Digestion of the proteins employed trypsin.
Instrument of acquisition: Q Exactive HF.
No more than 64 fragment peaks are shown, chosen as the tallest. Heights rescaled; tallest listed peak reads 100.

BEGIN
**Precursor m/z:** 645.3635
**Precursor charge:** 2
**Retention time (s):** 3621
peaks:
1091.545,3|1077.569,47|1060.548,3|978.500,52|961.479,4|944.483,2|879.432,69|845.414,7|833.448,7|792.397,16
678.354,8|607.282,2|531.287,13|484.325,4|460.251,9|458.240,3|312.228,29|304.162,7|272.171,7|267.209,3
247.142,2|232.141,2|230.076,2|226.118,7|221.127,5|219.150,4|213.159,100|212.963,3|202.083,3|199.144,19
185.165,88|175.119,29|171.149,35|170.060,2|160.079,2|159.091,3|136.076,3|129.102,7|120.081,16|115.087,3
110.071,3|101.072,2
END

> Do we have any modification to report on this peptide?
No, none to report.

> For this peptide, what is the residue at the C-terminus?
R, that is, arginine.

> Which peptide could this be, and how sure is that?
LVVVSNFAGVER
Probability: 99%

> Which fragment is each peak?
175.12 -> y1 | 304.16 -> y2 | 460.25 -> y4 | 531.29 -> y5 | 678.35 -> y6 | 792.40 -> y7 | 879.43 -> y8 | 978.50 -> y9 | 1077.57 -> y10 | 213.16 -> b2 | 312.23 -> b3 | 961.48 -> y9-NH3 | 1060.55 -> y10-NH3 | 185.17 -> a2 | 171.15 -> internal VV-CO | 199.14 -> internal VV | 202.08 -> internal SN | 120.08 -> imm F

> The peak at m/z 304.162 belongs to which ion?
Identity of m/z 304.162: y2 - the last 2 residues (ER), charge 1+.

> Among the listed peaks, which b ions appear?
b2 and b3.

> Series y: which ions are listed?
y1, y2, y4, y5, y6, y7, y8, y9 and y10.

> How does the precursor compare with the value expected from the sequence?
Computed m/z 645.3642, giving -1.2 ppm error.